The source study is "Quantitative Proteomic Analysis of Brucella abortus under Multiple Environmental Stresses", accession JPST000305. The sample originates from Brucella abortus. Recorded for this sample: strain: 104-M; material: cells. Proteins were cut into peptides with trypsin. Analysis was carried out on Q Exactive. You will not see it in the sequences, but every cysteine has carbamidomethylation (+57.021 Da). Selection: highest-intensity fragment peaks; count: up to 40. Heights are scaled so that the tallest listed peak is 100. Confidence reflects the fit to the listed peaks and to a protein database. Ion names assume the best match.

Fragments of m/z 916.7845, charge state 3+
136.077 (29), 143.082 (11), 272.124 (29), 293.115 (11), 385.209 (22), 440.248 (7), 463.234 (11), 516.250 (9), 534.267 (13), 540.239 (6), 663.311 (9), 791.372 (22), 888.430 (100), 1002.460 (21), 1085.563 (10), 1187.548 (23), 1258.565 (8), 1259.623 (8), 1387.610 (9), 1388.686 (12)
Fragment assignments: y4 (463.234); y5 +A (534.267); y6 +E (663.311); y8 +GA (791.372); y9 +P (888.430); y10 +N (1002.460); y12 +GQ (1187.548); y13 +A (1258.565); y14 +E (1387.610); b2 +AA (143.082); b3 +E (272.124); b4 +L (385.209); b5 +M (516.250); b11 (1085.563); internal YE (293.115); internal PGAEAN (540.239); immonium Y (136.077)
Top candidate: AAELMVQSALALYEAGQNPGAEANMAK (confidence 99%)
Mods: none | Elemental formula: C117H190N32O40S2 | Precursor error: +2.1 ppm | Share of listed intensity explained: 93% | Backbone bonds with an ion: 14 of 26 | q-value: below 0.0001 | Protein's organism: Brucella abortus | Stretches of unproven order: V6-A11, L12-Y13, G16-Q17, G20-A21, N24-K27